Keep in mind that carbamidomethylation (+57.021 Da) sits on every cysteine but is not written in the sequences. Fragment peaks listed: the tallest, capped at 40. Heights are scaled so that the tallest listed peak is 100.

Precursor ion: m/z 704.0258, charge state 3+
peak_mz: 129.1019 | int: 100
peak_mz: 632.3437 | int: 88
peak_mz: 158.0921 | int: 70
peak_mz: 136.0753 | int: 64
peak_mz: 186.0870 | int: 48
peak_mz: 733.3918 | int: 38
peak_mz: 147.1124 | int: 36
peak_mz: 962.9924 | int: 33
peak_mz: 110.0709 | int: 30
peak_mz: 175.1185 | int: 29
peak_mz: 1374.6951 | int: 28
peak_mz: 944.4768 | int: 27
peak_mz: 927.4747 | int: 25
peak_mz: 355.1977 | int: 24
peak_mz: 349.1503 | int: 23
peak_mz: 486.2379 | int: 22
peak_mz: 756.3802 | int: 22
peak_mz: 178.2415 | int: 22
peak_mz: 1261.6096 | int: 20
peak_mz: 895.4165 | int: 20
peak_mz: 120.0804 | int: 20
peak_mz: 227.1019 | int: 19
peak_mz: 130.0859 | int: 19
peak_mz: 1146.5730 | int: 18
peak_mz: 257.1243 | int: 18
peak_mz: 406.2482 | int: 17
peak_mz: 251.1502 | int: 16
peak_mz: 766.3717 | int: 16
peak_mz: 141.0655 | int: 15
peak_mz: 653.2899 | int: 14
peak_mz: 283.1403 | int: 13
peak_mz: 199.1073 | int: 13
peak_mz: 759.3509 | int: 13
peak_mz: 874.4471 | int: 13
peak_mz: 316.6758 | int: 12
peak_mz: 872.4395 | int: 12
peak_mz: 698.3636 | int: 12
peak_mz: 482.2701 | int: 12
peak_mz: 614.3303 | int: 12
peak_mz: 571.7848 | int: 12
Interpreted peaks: 147.1124 y1 +K; 406.2482 y3 +KM; 632.3437 y5 +PE; 316.6758 y5++; 733.3918 y6 +T; 1146.5730 y10; 1261.6096 y11 +D; 1374.6951 y12 +L; 756.3802 y13++ +H; 927.4747 y16++ +TQI; 962.9924 y17++ +A; 186.0870 b2 +NA; 257.1243 b3 +A; 129.1019 y1-H2O; 130.0859 y1-NH3; 614.3303 y5-H2O; 158.0921 a2; 199.1073 int. TP; 227.1019 int. PE; 251.1502 int. IH; 355.1977 int. PEK; 486.2379 int. PEKM; 110.0709 immonium H
Proposed sequence: NAATQIHLDADNLTPEKMK
How sure: 0.99
Chemical formula: C89H148N26O31S
Calculated monoisotopic mass: 2109.0525 Da
Matched intensity: 68%
Observed mass: 2109.056 Da
Order not shown by the fragments: N1-A2, T4-I6, A10-L13, P15-E16, K17-M18

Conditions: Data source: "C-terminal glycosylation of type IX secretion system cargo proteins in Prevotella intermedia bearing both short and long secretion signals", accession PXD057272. Material from Prevotella intermedia ATCC 25611 = DSM 20706 was analysed. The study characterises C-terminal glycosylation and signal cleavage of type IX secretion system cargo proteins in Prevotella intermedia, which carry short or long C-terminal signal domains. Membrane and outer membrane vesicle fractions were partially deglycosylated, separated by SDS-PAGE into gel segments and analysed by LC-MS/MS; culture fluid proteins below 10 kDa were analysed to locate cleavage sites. Protease for the digest: trypsin. Measurements were performed with Orbitrap Fusion Lumos as the instrument.